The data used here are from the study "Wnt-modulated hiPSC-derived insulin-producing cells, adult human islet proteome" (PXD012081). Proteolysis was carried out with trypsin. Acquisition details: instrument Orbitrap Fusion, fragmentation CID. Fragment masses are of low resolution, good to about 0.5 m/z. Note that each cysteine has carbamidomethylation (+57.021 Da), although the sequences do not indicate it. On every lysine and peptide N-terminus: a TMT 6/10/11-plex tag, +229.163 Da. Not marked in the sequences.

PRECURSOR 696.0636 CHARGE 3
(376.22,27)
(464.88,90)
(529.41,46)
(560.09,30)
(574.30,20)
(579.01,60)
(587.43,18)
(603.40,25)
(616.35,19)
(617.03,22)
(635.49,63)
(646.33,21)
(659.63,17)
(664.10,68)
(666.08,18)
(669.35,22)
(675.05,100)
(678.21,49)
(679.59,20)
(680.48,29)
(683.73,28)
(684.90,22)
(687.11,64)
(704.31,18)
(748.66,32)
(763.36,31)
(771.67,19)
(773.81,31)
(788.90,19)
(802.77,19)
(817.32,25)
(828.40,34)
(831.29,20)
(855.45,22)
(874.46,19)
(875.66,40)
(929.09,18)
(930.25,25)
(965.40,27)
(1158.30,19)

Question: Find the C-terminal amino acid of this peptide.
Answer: R, that is, arginine.

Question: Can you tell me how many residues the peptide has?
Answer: Residues: 13.

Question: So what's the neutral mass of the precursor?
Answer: Using (m/z − 1.00728) × 3, the mass is 2085.169 Da.

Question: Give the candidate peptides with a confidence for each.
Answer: KPEDEVLICIQQR (confident, 99%)

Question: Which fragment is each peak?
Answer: b4^2 at 464.88; b5^2 at 529.41; b6^2 at 579.01; b1 at 587.43; b7^2 at 635.49; y5 at 704.31; b9^2 at 771.67; y6 at 817.32; b10^2 at 828.40; y7 at 930.25

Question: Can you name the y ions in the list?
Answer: y5, y6 and y7.

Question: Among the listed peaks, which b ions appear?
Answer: b1, b4, b5, b6, b7, b9 and b10.

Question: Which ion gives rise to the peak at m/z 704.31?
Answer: m/z 704.31: y5, the last 5 residues (CIQQR), charge 1+.